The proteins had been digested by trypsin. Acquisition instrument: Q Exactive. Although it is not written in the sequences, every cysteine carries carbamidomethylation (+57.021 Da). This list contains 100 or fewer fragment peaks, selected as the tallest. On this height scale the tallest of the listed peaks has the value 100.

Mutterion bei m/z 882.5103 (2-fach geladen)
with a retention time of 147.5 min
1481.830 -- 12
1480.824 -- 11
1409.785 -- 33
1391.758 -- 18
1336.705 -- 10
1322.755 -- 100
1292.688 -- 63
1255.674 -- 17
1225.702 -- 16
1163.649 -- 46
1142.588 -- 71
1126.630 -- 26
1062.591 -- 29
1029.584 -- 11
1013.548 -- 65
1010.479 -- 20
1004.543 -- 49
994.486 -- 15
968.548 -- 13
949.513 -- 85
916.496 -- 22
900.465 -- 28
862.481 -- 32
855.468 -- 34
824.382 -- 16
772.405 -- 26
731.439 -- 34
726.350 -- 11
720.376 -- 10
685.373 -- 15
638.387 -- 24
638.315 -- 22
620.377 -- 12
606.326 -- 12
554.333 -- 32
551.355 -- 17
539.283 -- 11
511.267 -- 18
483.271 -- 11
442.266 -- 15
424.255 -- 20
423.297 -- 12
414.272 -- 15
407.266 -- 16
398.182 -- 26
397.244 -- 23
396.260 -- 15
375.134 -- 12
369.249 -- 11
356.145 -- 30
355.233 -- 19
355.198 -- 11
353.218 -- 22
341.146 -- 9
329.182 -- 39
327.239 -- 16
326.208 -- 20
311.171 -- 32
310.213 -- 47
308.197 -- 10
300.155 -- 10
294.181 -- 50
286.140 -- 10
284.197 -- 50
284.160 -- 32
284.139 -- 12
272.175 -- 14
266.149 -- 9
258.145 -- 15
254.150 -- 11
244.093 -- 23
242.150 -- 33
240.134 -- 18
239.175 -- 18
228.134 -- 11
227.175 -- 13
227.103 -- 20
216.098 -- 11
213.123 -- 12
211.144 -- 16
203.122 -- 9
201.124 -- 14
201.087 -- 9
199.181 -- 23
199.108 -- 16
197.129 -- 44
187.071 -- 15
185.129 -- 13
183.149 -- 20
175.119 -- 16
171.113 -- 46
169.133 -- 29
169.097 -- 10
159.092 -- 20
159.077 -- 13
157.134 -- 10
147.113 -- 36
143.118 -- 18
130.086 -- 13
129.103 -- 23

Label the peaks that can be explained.
129.103 y1-H2O | 130.086 y1-NH3 | 143.118 a2 | 147.113 y1 | 171.113 b2 | 242.150 internal GLA | 266.149 internal SPV-H2O | 284.160 internal SPV | 284.197 b3 | 294.181 y2 | 310.213 internal PVI | 311.171 internal LQS-H2O | 327.239 a4 | 329.182 internal LQS | 355.198 internal ASPV | 355.233 b4 | 397.244 internal SPVI | 407.266 y3 | 414.272 a5 | 423.297 internal PVIL | 424.255 b5-H2O | 442.266 b5 | 551.355 internal PVILQ | 554.333 y4 | 620.377 b7-H2O | 638.387 b7 | 685.373 y5 | 772.405 y6 | 900.465 y7 | 1013.548 y8 | 1126.630 y9 | 1225.702 y10 | 1322.755 y11 | 1409.785 y12 | 1480.824 y13 | 1481.830 y13 M+1

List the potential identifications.
1) LGLASPVILQSMFIFK, near certain